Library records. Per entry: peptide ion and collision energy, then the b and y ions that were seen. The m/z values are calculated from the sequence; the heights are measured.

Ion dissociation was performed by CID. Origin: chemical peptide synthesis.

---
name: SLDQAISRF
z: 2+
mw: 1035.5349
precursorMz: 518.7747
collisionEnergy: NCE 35
mz_values: [166.086, 201.123, 316.150, 322.187, 361.203, 409.219, 418.717, 436.235, 444.209, 475.259, 522.303, 593.341, 628.330, 715.362, 721.399, 836.426, 871.463]
intensity_values: [180, 120, 110, 150, 10, 600, 160, 1000, 180, 40, 10, 260, 240, 80, 110, 350, 520]
assignment: ["y1", "b2", "b3", "y2", "y6 2+", "y3", "y7 2+", "b8 2+", "b4", "y8 2+", "y4", "y5", "b6", "b7", "y6", "y7", "b8"]

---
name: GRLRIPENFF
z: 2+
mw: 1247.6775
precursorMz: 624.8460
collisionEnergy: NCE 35
mz_values: [214.130, 313.155, 327.214, 347.230, 411.751, 427.198, 468.772, 483.315, 542.307, 596.399, 653.293, 766.377, 822.494, 922.478, 936.537, 1035.562, 1083.606]
intensity_values: [56, 194, 28, 83, 778, 28, 472, 139, 333, 1000, 361, 167, 56, 56, 28, 278, 28]
assignment: ["b2", "y2", "b3", "b6 2+", "b7 2+", "y3", "b8 2+", "b4", "b9 2+", "b5", "y5", "y6", "b7", "y7", "b8", "y8", "b9"]

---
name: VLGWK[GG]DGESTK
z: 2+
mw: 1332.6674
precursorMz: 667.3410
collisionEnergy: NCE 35
mz_values: [213.160, 248.160, 261.132, 270.181, 335.193, 439.714, 456.261, 464.235, 521.257, 532.754, 543.764, 561.265, 594.288, 617.807, 636.284, 698.398, 813.425, 870.447, 878.421, 999.489, 1064.501, 1086.521, 1121.522, 1187.569]
intensity_values: [50, 20, 20, 40, 100, 50, 80, 20, 200, 200, 50, 1000, 10, 340, 410, 120, 90, 20, 380, 90, 50, 30, 360, 30]
assignment: ["b2", "y2", "y5 2+", "b3", "y3", "y7 2+", "b4", "y4", "y5", "y8 2+", "b9 2+", "y9 2+", "b10 2+", "y10 2+", "y6", "b5", "b6", "b7", "y7", "b8", "y8", "b9", "y9", "b10"]

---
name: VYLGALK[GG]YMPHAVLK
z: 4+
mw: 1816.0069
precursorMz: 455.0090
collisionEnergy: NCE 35
mz_values: [263.139, 332.711, 376.223, 398.231, 400.890, 430.302, 438.585, 462.264, 479.763, 481.271, 504.282, 518.966, 567.361, 573.320, 600.832, 617.366, 657.374, 664.414, 692.892, 721.403]
intensity_values: [80, 40, 10, 20, 90, 20, 70, 20, 100, 160, 20, 1000, 10, 270, 40, 20, 30, 60, 30, 80]
assignment: ["b2", "y6 2+", "b3", "y7 2+", "y9 3+", "y4", "y10 3+", "y11 3+", "y8 2+", "y12 3+", "b5", "y13 3+", "y5", "y14 3+", "y9 2+", "b6", "y10 2+", "y6", "y11 2+", "y12 2+"]

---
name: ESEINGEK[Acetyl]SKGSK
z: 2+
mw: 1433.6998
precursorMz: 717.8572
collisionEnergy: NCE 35
mz_values: [234.145, 291.166, 338.703, 346.124, 419.261, 431.735, 459.209, 488.757, 506.293, 545.299, 573.251, 601.288, 609.820, 630.273, 644.804, 653.336, 676.399, 759.316, 805.441, 862.463, 929.421, 976.506, 1016.453, 1089.590, 1144.548, 1201.570, 1218.632, 1288.602]
intensity_values: [30, 150, 30, 190, 110, 50, 40, 320, 320, 440, 60, 80, 400, 60, 130, 640, 310, 40, 90, 780, 50, 1000, 20, 250, 30, 50, 30, 150]
assignment: ["y2", "y3", "y6 2+", "b3", "y4", "y8 2+", "b4", "y9 2+", "y5", "y10 2+", "b5", "b11 2+", "y11 2+", "b6", "b12 2+", "y12 2+", "y6", "b7", "y7", "y8", "b8", "y9", "b9", "y10", "b10", "b11", "y11", "b12"]

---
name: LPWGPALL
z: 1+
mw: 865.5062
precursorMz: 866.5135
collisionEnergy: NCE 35
mz_values: [397.223, 413.276, 454.245, 470.297, 551.298, 622.335, 656.377, 735.419, 753.429]
intensity_values: [100, 160, 90, 120, 20, 430, 260, 1000, 380]
assignment: ["b3", "y4", "b4", "y5", "b5", "b6", "y6", "b7", "y7"]

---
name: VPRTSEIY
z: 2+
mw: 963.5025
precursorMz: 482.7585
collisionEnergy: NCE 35
mz_values: [182.081, 295.165, 335.680, 353.230, 392.222, 424.208, 433.224, 454.277, 541.309, 670.352, 768.389, 783.436, 865.441]
intensity_values: [400, 100, 20, 20, 250, 60, 70, 20, 20, 270, 20, 1000, 30]
assignment: ["y1", "y2", "b6 2+", "b3", "b7 2+", "y3", "y7 2+", "b4", "b5", "b6", "y6", "b7", "y7"]

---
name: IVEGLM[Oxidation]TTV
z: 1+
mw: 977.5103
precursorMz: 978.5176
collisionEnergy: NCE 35
mz_values: [342.202, 399.224, 467.217, 512.308, 580.301, 637.323, 659.343, 760.391, 766.365, 861.439, 865.434]
intensity_values: [37, 56, 315, 315, 74, 130, 629, 519, 833, 1000, 56]
assignment: ["b3", "b4", "y4", "b5", "y5", "y6", "b6", "b7", "y7", "b8", "y8"]

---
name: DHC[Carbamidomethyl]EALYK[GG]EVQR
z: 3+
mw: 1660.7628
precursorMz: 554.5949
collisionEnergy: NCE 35
mz_values: [175.119, 253.093, 271.587, 303.178, 307.105, 363.647, 387.217, 402.246, 413.124, 445.179, 468.749, 525.291, 531.289, 542.166, 560.809, 566.248, 613.203, 625.330, 630.769, 680.304, 705.346, 726.288, 744.333, 773.426, 889.351, 936.490]
intensity_values: [105, 163, 35, 244, 12, 12, 349, 396, 47, 47, 709, 174, 1000, 105, 12, 140, 337, 23, 93, 116, 396, 744, 163, 407, 453, 140]
assignment: ["y1", "b2", "b4 2+", "y2", "b5 2+", "b6 2+", "y5 2+", "y3", "b3", "b7 2+", "y6 2+", "y7 2+", "y4", "b4", "y8 2+", "b8 2+", "b5", "y9 2+", "b9 2+", "b10 2+", "y10 2+", "b6", "b11 2+", "y5", "b7", "y6"]